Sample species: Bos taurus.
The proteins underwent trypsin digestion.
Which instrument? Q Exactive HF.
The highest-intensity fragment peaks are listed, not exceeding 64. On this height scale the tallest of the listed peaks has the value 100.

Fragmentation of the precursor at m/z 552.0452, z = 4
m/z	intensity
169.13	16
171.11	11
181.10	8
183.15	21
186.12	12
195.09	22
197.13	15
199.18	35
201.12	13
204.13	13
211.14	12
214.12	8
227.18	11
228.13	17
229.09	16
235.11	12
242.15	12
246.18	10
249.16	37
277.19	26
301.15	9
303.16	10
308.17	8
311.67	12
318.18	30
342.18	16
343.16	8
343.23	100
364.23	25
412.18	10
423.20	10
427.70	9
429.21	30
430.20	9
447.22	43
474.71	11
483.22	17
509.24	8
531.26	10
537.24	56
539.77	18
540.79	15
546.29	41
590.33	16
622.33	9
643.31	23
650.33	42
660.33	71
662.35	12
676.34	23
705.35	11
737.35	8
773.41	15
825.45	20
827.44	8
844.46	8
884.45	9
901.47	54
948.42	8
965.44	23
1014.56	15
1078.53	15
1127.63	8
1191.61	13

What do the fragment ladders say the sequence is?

The neutral mass calculated from the precursor m/z 552.0452 and charge 4+ is 2204.152 Da.

The y ladder begins at 19.018 (water plus a proton) and is read from the C-terminus:
y2 204.13: +185.11 = a gap that could be G + K
y3 318.18: +114.05 = N
y4 447.22: +129.04 = E
y5 546.29: +99.07 = V
y6 660.33: +114.04 = N
y7 773.41: +113.08 = L/I
y8 844.46: +71.05 = A
y9 901.47: +57.01 = G
y10 1014.56: +113.09 = L/I
y11 1127.63: +113.07 = L/I
Last y ion to MH+: 1077.53 = an unassigned stretch

b ions: N-terminus first, starting mass one proton (1.007):
b2 195.09: +194.08 = a gap that could be G + H
b3 308.17: +113.08 = L/I
b4 423.20: +115.03 = D
b5 537.24: +114.04 = N
b6 650.33: +113.09 = L/I
b7 737.35: +87.02 = S
b9 965.44: +228.09 = a gap that could be M + P, or N + N
b10 1078.53: +113.09 = L/I
b11 1191.61: +113.08 = L/I

Putting the steps together: <gap 194.08>LDNLS<gap 228.09>LLLGALNVEN<gap 185.11>. This is not a full sequence. I and L are not distinguished.

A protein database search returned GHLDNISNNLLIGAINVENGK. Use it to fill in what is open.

194.08: GH, 194.080 by calculation
228.09: NN, 228.086 by calculation
185.11: GK, 185.116 by calculation
The whole peptide comes to 2204.155 Da, against 2204.152 measured.

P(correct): 0.99
Ions assigned: y2 204.13; y3 318.18; y4 447.22; y5 546.29; y6 660.33; y7 773.41; y8 844.46; y9 901.47; y10 1014.56; y11 1127.63; b2 195.09; b3 308.17; b4 423.20; b5 537.24; b6 650.33; b7 737.35; b9 965.44; b9++ 483.22; b10 1078.53; b10++ 539.77; b11 1191.61; y2-H2O 186.12; y3-NH3 301.15; y4-H2O 429.21; y6-NH3 643.31; y9-NH3 884.45; b9-NH3 948.42; b9-NH3++ 474.71; b10-NH3++ 531.26; a5 509.24; a6 622.33; internal IG 171.11; internal LL-CO 199.18; internal IS 201.12; internal NV 214.12; internal LL 227.18; internal NI 228.13; internal NN 229.09; internal IGA 242.15; internal NNL 342.18; internal LDN 343.16